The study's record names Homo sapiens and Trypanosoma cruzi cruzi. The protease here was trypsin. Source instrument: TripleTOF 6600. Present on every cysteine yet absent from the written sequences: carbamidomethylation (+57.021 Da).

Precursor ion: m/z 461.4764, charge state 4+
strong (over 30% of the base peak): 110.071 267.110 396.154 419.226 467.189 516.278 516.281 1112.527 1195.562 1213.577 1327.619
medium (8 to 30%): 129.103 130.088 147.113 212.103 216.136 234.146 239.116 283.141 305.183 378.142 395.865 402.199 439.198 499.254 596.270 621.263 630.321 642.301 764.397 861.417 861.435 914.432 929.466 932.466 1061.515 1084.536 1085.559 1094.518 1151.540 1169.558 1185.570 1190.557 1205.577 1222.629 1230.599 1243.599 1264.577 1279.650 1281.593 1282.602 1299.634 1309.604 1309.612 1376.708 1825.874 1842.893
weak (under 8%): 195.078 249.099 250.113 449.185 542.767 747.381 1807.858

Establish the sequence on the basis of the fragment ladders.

Precursor neutral mass is 1841.876 Da (m/z 461.4764, charge state 4+).

y series from the C-terminal end, starting value H2O + H+ (19.018):
y1 147.113: +128.095 = K
y2 234.146: +87.033 = S
y3 305.183: +71.037 = A
y4 419.226: +114.043 = N
y5 516.278: +97.052 = P
y6 630.321: +114.043 = N
y ion 929.466: +299.145 = a gap that fits L/I + W (order open)
y ion 1085.559: +156.093 = R
y ion 1222.629: +137.070 = H
y ion 1279.650: +57.021 = G
y ion 1376.708: +97.058 = P
Delta (MH+ - last y): 466.18 = residues left unassigned

b ions: N-terminus first, starting mass one proton (1.007):
b2 267.110: +266.103 = a gap that fits E + H (order open)
b3 396.154: +129.044 = E
b4 467.189: +71.035 = A
b6 621.263: +154.074 = a gap that fits G + P (order open)
b8 914.432: +293.169 = a gap that fits H + R (order open)
b10 1112.527: +198.095 = a gap that fits P + T (order open)
b11 1213.577: +101.050 = T
b12 1327.619: +114.042 = N

The steps fix [gap 266.103]EAPGHR[gap 198.095]TNPNASK, where a mass stands for residues that they leave open.

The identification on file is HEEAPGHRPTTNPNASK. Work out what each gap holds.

266.103: HE, 266.102 by calculation
198.095: PT, 198.100 by calculation
The whole peptide comes to 1841.877 Da, against 1841.876 measured.

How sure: 99%
Peak assignments: b12 (1327.619), y5 (516.278), b4 (467.189), imm H (110.071), b11-H2O (1195.562), b2 (267.110), b3 (396.154), b10 (1112.527), y4 (419.226), b11 (1213.577), y13 (1376.708), y3 (305.183), y1-H2O (129.103), b3-H2O (378.142), y2 (234.146), b10-H2O (1094.518), b12-H2O (1309.604), a2 (239.116), internal NP (212.103), y11 (1222.629), y1 (147.113), prec (1842.893), a11 (1185.570), y12 (1279.650), y1-NH3 (130.088), internal PNA (283.141), b8 (914.432), b6 (621.263), y4-NH3 (402.199), y9 (929.466), y5-NH3 (499.254), a10 (1084.536), y10 (1085.559), y6 (630.321), y2-H2O (216.136), b4-H2O (449.185), b2-H2O (249.099)